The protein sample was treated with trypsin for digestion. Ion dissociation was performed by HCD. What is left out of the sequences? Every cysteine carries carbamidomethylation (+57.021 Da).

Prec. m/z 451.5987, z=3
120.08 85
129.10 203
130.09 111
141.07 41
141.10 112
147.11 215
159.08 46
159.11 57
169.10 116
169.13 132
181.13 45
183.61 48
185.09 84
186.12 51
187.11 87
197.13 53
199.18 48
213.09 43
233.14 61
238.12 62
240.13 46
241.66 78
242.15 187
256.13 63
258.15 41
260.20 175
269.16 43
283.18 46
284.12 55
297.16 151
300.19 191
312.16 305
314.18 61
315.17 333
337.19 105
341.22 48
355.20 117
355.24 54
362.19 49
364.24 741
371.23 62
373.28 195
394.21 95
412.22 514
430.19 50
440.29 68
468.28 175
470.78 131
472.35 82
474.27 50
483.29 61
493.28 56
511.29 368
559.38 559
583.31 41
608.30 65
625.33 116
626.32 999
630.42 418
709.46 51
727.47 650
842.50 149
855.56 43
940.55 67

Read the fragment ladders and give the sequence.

At charge 3+, a precursor m/z of 451.5987 gives a neutral mass of 1351.774 Da.

The y series goes from the C-terminus, and its starting value is water plus a proton (19.018):
y1 147.11: +128.09 = K
y2 260.20: +113.09 = L/I
y3 373.28: +113.08 = L/I
y4 472.35: +99.07 = V
y5 559.38: +87.03 = S
y6 630.42: +71.04 = A
y7 727.47: +97.05 = P
y8 842.50: +115.03 = D
Gap from the last y ion to MH+: 510.28 = an unread stretch

b series, reading in from the N-terminus, initial value a proton (1.007):
b2 186.12: +185.11 = a mass that would fit G + K
b3 315.17: +129.05 = maybe E
b4 412.22: +97.05 = P
b5 511.29: +99.07 = V
b6 626.32: +115.03 = D

What the steps support is [185.11][129.05]PVDPASVLLK; they leave the rest open. L stands for leucine or isoleucine, which have the same mass.

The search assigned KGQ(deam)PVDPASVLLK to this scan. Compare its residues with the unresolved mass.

KG accounts for the 185.11 gap (calc. 185.116).
Q(deam) accounts for the 129.05 gap (calc. 129.043).
Peptide mass: 1351.771 Da (calculated).

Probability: 0.99
Peak labels: 129.10 (y1-18), 130.09 (y1-17), 141.07 (internal-AS-18), 147.11 (y1), 159.08 (internal-AS), 159.11 (internal-SV-28), 169.10 (b2-17), 169.13 (internal-PV-28), 185.09 (internal-DP-28), 186.12 (b2), 187.11 (internal-SV), 197.13 (internal-PV), 213.09 (internal-DP), 238.12 (internal-PAS-18), 240.13 (internal-ASV-18), 256.13 (internal-PAS), 258.15 (internal-ASV), 260.20 (y2), 284.12 (internal-GQ(deam)P), 297.16 (b3-18), 300.19 (internal-SVL), 312.16 (internal-PVD), 315.17 (b3), 355.20 (internal-PASV), 355.24 (y7-18^2), 362.19 (b7^2), 364.24 (y7^2), 371.23 (internal-ASVL), 373.28 (y3), 394.21 (b4-18), 412.22 (b4), 468.28 (internal-PASVL), 472.35 (y4), 483.29 (a5), 493.28 (b5-18), 511.29 (b5), 559.38 (y5), 608.30 (b6-18), 626.32 (b6), 630.42 (y6), 709.46 (y7-18), 727.47 (y7), 842.50 (y8)